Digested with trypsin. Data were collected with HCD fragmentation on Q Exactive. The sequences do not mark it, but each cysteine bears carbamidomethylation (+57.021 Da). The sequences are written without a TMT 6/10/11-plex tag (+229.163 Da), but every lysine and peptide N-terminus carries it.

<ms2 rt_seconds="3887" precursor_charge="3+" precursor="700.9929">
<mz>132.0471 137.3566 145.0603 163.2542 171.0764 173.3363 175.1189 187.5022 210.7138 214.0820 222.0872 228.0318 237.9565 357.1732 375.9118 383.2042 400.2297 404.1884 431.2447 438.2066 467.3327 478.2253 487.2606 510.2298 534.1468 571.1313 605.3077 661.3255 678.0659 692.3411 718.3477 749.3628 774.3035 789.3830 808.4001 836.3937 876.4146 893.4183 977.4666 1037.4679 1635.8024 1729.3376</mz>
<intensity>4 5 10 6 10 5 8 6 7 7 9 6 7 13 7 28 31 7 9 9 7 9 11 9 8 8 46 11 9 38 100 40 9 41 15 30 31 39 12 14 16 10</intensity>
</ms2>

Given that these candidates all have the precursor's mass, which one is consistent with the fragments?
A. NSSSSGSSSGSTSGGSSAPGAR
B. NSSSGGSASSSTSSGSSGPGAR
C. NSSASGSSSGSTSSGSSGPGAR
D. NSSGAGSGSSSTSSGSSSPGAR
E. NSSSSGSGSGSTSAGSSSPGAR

Best fit: E
Matching b and y ions: 7 for A, 4 for B, 3 for C, 6 for D and 15 for E.

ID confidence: 0.99
Fragment ions:
y1: 175.1189
y4: 400.2297
y5: 487.2606
y7: 661.3255
y8: 718.3477
y9: 789.3830
y10: 876.4146
y11: 977.4666
b2: 431.2447
b4: 605.3077
b5: 692.3411
b6: 749.3628
b7: 836.3937
b8: 893.4183
b10: 1037.4679
y4-NH3: 383.2042
a7: 808.4001
internal SG: 145.0603